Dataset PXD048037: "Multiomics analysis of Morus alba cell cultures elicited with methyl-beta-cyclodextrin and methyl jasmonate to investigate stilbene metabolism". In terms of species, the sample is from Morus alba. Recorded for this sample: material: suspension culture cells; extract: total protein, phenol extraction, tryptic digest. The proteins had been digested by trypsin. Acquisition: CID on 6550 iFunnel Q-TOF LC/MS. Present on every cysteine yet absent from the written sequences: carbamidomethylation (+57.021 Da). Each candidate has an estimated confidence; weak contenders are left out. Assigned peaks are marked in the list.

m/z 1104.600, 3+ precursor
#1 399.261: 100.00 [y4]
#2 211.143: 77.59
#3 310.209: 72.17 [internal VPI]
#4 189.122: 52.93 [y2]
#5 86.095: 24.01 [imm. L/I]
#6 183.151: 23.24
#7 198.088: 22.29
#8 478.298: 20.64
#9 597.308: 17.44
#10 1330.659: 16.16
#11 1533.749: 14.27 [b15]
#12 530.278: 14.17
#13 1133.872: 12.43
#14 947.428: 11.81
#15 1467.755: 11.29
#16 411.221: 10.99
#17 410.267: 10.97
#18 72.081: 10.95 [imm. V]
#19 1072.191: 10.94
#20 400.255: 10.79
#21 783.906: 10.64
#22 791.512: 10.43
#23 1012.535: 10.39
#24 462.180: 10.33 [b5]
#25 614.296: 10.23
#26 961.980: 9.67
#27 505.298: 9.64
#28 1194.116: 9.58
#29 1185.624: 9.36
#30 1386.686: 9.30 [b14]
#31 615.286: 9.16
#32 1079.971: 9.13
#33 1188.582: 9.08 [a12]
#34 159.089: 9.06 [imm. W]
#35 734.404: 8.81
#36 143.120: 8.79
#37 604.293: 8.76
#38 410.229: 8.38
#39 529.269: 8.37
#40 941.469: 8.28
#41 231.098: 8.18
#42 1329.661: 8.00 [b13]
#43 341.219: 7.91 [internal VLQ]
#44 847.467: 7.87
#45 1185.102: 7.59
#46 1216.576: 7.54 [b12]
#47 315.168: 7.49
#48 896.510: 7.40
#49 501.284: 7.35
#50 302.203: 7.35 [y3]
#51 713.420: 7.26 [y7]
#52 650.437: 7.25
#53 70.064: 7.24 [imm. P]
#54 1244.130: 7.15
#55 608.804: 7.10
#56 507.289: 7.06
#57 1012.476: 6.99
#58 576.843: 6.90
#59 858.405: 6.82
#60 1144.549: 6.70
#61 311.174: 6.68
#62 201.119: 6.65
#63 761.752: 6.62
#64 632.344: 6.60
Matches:
  STTGDGLEWGVLLGFGPGLTVETVVLQSVPIVA (confidence 0.90)
PTMs: none | Chemical formula: C152H243N35O47 | Calculated mass: 3310.7701 Da | Matched intensity: 39% | Backbone bonds with an ion: 9 of 32 | Neutral mass: 3310.778 Da